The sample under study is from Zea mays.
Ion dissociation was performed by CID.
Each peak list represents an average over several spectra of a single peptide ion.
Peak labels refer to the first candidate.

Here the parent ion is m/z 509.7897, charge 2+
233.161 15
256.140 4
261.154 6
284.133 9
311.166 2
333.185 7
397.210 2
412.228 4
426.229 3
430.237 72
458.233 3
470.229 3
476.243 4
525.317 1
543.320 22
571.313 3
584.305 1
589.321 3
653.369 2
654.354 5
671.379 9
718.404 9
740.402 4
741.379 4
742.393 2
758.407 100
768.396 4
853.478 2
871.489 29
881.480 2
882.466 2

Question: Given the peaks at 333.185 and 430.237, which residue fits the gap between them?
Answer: Observed 97.052, residue mass 97.053, matched to proline (P).

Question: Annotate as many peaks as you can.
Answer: 233.161 [a2], 256.140 [int(PW-CO)], 261.154 [b2], 284.133 [int(PW)], 333.185 [y2], 397.210 [int(LPW)], 412.228 [y3-H2O], 426.229 [int(SQLP)], 430.237 [y3], 458.233 [b4-H2O], 476.243 [b4], 525.317 [y4-H2O], 543.320 [y4], 571.313 [b5-H2O], 589.321 [b5], 654.354 [y5-NH3], 671.379 [y5], 740.402 [y6-H2O], 741.379 [y6-NH3], 742.393 [y6-NH3 isotope], 758.407 [y6], 853.478 [y7-H2O], 871.489 [y7]

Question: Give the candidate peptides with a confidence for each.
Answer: FLSQLPWK (prob. 0.99)

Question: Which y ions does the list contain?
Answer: y2, y3, y4, y5, y6 and y7.

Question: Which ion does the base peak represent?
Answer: m/z 758.407, ion y6, the last 6 residues (SQLPWK), charge 1+.